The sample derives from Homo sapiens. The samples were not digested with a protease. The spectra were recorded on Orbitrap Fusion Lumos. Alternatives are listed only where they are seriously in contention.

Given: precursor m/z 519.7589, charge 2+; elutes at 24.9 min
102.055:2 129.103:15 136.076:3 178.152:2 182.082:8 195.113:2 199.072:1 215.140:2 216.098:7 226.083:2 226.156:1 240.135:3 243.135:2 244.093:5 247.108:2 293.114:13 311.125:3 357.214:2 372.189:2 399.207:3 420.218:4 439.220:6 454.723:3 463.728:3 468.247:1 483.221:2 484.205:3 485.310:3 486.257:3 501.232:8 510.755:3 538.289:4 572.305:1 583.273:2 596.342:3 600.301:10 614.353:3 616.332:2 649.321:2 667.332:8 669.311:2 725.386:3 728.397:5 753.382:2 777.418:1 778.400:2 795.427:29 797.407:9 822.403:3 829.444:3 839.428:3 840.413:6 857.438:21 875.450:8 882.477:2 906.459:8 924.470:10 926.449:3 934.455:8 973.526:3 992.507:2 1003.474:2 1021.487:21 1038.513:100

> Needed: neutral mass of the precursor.
1037.503 Da, i.e. (m/z − 1.00728) × 2.

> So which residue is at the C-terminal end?
Tyrosine, i.e. Y.

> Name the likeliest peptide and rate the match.
NEKEVKEY, probability 99%

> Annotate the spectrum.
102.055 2 Imm-E
129.103 15 ?
136.076 3 Imm-Y
178.152 2 ?
182.082 8 y1
195.113 2 ?
199.072 1 ?
215.140 2 ?
216.098 7 a2
226.083 2 b2-H2O
226.156 1 ?
240.135 3 ?
243.135 2 ?
244.093 5 b2
247.108 2 ?
293.114 13 y2-H2O
311.125 3 y2
357.214 2 internal-KEV
372.189 2 b3
399.207 3 ?
420.218 4 b7-H2O++
439.220 6 y3
454.723 3 ?
463.728 3 ?
468.247 1 ?
483.221 2 b4-H2O
484.205 3 b4-NH3
485.310 3 internal-KEVK
486.257 3 internal-EKEV
501.232 8 b4
510.755 3 parent-H2O++
538.289 4 y4
572.305 1 a5
583.273 2 b5-NH3
596.342 3 ?
600.301 10 b5
614.353 3 ?
616.332 2 ?
649.321 2 y5-H2O
667.332 8 y5
669.311 2 ?
725.386 3 ?
728.397 5 b6
753.382 2 ?
777.418 1 y6-H2O
778.400 2 y6-NH3
795.427 29 y6
797.407 9 ?
822.403 3 ?
829.444 3 a7
839.428 3 b7-H2O
840.413 6 b7-NH3
857.438 21 b7
875.450 8 ?
882.477 2 ?
906.459 8 y7-H2O
924.470 10 y7
926.449 3 ?
934.455 8 ?
973.526 3 ?
992.507 2 ?
1003.474 2 ?
1021.487 21 ?
1038.513 100 parent